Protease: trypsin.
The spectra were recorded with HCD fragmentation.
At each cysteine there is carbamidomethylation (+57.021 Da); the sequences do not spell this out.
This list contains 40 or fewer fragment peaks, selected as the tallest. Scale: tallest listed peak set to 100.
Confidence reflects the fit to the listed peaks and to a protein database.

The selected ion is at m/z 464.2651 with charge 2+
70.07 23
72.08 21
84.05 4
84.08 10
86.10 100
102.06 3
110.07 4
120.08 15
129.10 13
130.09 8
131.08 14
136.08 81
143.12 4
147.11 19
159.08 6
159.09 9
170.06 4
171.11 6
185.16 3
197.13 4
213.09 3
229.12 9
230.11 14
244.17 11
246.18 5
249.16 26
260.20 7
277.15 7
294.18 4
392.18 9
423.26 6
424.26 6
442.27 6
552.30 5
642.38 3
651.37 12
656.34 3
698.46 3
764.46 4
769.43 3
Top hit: YLVEYLK, firm
Modifications: none | Elemental formula: C46H70N8O12 | Mass error: +4.7 ppm | Intensity explained: 69% | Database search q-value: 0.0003 | Observed mass: 926.516 Da | Order not shown by the fragments: none
Ions assigned: 147.11 is y1, 260.20 is y2, 423.26 is y3, 552.30 is y4, 651.37 is y5, 764.46 is y6, 277.15 is b2, 129.10 is y1-H2O, 130.09 is y1-NH3, 249.16 is a2, 229.12 is internal-VE, 392.18 is internal-VEY, 72.08 is immonium V, 84.05 is immonium E-H2O, 84.08 is immonium K-NH3, 86.10 is immonium L/I, 102.06 is immonium E, 136.08 is immonium Y